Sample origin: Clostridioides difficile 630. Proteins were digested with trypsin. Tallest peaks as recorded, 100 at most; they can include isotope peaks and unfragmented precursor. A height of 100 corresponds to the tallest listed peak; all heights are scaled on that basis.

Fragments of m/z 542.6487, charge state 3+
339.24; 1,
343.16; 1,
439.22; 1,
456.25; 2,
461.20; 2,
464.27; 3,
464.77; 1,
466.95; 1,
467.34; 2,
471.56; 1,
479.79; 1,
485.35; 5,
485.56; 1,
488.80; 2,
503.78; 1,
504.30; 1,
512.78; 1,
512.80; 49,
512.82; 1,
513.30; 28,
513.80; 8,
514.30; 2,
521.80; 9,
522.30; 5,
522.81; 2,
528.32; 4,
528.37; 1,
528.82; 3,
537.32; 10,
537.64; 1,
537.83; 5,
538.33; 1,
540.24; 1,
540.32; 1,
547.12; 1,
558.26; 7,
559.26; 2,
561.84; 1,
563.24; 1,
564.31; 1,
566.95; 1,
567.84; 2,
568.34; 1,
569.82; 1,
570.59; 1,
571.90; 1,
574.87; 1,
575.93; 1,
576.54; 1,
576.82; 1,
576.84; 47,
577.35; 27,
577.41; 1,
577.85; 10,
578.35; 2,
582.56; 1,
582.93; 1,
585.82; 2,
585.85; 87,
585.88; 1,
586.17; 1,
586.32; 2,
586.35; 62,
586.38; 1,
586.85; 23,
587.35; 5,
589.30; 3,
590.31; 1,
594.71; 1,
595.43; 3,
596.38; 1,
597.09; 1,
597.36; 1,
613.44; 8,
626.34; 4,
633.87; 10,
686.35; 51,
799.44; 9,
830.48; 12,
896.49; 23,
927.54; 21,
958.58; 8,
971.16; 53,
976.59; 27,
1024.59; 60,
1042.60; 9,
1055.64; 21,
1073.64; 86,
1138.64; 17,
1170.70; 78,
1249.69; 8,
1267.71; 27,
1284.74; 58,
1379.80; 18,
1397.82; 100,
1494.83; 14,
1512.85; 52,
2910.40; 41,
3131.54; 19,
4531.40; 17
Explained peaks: y4 = 485.35 | y5 +K = 613.44 | y8 +SFE = 976.59 | y8^2 = 488.80 | y9 +P = 1073.64 | y9^2 = 537.32 | y10 +P = 1170.70 | y10^2 = 585.85 | y11 +N = 1284.74 | y12 +I = 1397.82 | y13 +D = 1512.85 | b4 = 456.25 | y4-18 = 467.34 | y8-18 = 958.58 | y8-18^2 = 479.79 | y9-18 = 1055.64 | y9-18^2 = 528.32 | y10-18^2 = 576.84 | y11-17 = 1267.71 | y11-18^2 = 633.87 | y12-18 = 1379.80 | y13-18 = 1494.83 | b4-17 = 439.22 | KPL internal = 339.24 | DIN internal = 343.16 | PSFE internal = 461.20 | PPSFE internal = 558.26 | PSFEK internal = 589.30 | PPSFEK internal = 686.35 | y9-18^2 13C = 528.82 | y9^2 13C = 537.83 | y9^2 13C2 = 538.33 | PPSFE internal 13C = 559.26 | y10-18^2 13C = 577.35 | y10-18^2 13C2 = 577.85 | y10-18^2 13C3 = 578.35 | PSFEK internal 13C = 590.31
Leading candidate: IDINPPSFEKPLKK, probability 99%
Modified residues: none
Chemical formula: C76H124N18O21
Intensity explained: 60%
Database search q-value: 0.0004
From protein: Spore coat protein-manganese catalase (cotG, Q186C1)
Position in protein: 212-225
Species: Clostridioides difficile